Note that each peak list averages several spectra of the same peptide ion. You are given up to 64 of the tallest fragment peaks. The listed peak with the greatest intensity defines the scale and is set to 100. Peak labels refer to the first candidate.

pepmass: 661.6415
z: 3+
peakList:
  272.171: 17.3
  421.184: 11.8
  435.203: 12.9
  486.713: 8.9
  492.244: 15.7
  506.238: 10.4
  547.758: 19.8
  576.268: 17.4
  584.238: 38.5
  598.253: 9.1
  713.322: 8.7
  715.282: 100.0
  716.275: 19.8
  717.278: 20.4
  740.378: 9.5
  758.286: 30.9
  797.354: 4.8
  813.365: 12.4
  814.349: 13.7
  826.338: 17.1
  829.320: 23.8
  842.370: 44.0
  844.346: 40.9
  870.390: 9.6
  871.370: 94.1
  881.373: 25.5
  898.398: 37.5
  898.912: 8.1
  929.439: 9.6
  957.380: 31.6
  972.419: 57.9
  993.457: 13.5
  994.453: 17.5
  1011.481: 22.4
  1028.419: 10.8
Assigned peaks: 272.171 a2 | 421.184 y3 | 486.713 y8^2 | 506.238 b9^2 | 547.758 b10-H2O^2 | 576.268 b11-H2O^2 | 584.238 y4 | 715.282 y5 | 716.275 y5+i | 797.354 b7 | 814.349 y6 | 842.370 y15^2 | 871.370 y7 | 898.398 b8 | 898.912 y16^2 | 972.419 y8 | 993.457 b9-H2O | 1011.481 b9
Possible sequences:
#1 WLSGHTDTITGVMYNC[Carbamidomethyl]K 99%
Modified residues: carbamidomethylation on C16 | Elemental formula: C86H131N23O27S2 | Bonds covered: 10 of 16 | Order taken from the database: S3-D7, N15-K17

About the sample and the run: The origin of the sample is Zea mays. Note that fragmentation was by CID.